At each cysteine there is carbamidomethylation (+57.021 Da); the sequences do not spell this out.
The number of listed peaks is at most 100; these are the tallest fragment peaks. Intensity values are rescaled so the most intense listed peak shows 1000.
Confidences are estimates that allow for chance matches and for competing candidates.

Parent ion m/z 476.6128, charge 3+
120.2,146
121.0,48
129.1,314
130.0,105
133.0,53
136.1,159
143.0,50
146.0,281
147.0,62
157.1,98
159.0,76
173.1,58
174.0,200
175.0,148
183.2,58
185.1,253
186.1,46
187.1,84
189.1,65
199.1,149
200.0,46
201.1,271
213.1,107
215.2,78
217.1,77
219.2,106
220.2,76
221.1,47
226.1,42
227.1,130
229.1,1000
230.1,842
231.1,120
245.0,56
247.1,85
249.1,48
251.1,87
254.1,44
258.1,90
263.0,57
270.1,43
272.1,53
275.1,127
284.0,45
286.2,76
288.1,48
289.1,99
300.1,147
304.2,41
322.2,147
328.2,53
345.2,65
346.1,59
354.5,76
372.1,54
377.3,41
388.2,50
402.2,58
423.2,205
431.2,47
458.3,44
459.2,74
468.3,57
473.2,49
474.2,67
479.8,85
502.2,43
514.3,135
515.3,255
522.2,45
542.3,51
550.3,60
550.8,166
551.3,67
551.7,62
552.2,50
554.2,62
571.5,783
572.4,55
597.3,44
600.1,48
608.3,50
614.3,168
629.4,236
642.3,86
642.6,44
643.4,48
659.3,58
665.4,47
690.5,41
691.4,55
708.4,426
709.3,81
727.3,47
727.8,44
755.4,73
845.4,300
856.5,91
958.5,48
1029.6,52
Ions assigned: no ion series assigned
Proposed peptide: no peptide assigned
Precursor neutral mass: 1426.817 Da

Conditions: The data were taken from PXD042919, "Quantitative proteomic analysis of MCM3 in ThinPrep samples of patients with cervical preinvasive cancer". The origin of the sample is Homo sapiens. Sample conditions: material: cervical cytology cells (ThinPrep liquid-based sample); method: Orbitrap Fusion, DDA. The proteins were cleaved with trypsin. Fragment tolerance: 0.5 m/z.